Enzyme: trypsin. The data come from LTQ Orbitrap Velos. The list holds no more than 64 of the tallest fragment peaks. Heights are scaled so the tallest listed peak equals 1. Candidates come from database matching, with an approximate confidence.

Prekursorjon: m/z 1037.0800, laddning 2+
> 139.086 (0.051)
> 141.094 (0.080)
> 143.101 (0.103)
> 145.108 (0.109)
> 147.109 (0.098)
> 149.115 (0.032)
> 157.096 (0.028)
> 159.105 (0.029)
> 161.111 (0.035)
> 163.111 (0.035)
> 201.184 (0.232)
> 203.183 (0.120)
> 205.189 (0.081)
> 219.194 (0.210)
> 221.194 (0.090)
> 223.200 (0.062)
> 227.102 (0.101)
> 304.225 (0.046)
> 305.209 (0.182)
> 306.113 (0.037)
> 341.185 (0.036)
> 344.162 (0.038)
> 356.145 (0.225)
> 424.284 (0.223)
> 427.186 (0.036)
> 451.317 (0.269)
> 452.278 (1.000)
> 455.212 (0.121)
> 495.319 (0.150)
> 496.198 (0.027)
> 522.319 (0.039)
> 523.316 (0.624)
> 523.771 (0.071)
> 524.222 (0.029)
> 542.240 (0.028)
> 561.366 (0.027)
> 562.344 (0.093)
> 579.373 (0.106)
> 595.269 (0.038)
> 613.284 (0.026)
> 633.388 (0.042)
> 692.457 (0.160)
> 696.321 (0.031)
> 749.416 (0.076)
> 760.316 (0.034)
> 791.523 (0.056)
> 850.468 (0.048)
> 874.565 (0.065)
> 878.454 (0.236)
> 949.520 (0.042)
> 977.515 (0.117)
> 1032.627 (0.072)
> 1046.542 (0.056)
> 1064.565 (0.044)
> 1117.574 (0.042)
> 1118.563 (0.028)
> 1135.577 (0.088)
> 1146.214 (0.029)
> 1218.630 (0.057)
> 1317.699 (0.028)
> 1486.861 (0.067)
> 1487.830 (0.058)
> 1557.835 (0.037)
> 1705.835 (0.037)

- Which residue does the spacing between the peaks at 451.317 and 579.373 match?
  Taking the difference yields 128.056, in agreement with glutamine (Q), residue mass 128.059.

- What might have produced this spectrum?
  (itraq8)-FAPEEVSAM(ox)VLQK(itraq8) [very high]

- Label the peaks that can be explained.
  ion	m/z
internal PE	227.102
tag ion	305.209
internal PEE	356.145
a1	424.284
y1	451.317
b1	452.278
internal PEEV	455.212
a2	495.319
b2	523.316
internal PEEVS	542.240
y2-18	561.366
y2-17	562.344
y2	579.373
internal PEEVSA	613.284
y3	692.457
b4	749.416
y4	791.523
y5-64	874.565
b5	878.454
a6	949.520
b6	977.515
y7-64	1032.627
b7-18	1046.542
b7	1064.565
b8-18	1117.574
b8	1135.577
b9-64	1218.630
b10-64	1317.699

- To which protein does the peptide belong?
  ER luminal binding protein (BiP, B7FUB7), residues 142 to 154.